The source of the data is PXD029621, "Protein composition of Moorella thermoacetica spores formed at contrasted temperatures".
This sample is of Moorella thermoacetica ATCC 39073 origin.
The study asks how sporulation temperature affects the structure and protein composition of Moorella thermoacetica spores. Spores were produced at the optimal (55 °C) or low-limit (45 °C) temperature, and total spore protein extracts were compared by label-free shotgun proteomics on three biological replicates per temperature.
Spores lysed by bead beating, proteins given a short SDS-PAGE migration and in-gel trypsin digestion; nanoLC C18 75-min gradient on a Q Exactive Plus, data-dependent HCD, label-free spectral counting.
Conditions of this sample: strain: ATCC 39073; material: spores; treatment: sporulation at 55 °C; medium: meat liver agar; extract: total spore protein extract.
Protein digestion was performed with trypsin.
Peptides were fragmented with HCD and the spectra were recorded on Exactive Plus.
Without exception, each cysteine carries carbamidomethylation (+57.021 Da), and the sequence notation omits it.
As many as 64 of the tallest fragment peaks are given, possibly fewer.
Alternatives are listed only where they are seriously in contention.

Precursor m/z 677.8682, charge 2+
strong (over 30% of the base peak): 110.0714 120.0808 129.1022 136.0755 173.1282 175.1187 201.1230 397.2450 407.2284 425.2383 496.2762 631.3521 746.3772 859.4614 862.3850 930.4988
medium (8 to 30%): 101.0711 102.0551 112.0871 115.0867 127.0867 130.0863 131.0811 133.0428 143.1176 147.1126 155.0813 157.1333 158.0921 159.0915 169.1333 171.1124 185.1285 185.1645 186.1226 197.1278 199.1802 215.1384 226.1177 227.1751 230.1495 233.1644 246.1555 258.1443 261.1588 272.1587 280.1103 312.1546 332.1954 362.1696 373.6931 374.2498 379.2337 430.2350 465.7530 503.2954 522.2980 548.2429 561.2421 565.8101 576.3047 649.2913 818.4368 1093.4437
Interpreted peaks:
175.1187 → y1+ +R
246.1555 → y2+ +A
374.2498 → y3+ +K
503.2954 → y4+ +E
631.3521 → y5+ +Q
746.3772 → y6+ +D
373.6931 → y6++
859.4614 → y7+ +I
430.2350 → y7++
930.4988 → y8+ +A
465.7530 → y8++
522.2980 → y9++ +L
565.8101 → y10++ +S
312.1546 → b3+ +[-17.0265]-QIS
425.2383 → b4+ +L
496.2762 → b5+ +A
158.0921 → y1-NH3+
407.2284 → b4-H2O+
197.1278 → a2+
397.2450 → a4+
157.1333 → LA-CO internal
173.1282 → IS-CO internal
185.1285 → LA internal
201.1230 → IS internal
230.1495 → EK-CO internal
258.1443 → EK internal
272.1587 → SLA internal
101.0711 → Q immonium
102.0551 → E immonium
112.0871 → R-NH3 immonium
Likeliest peptide: [-17.0265]-QISLAIDQEKAR (prob. 99%)
Modified residues: cyclisation to pyroglutamate on the N-terminus
Chemical formula: C58H99N17O20
Theoretical neutral mass: 1353.7252 Da
Explained intensity: 57%
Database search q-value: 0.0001
Precursor neutral mass: 1353.722 Da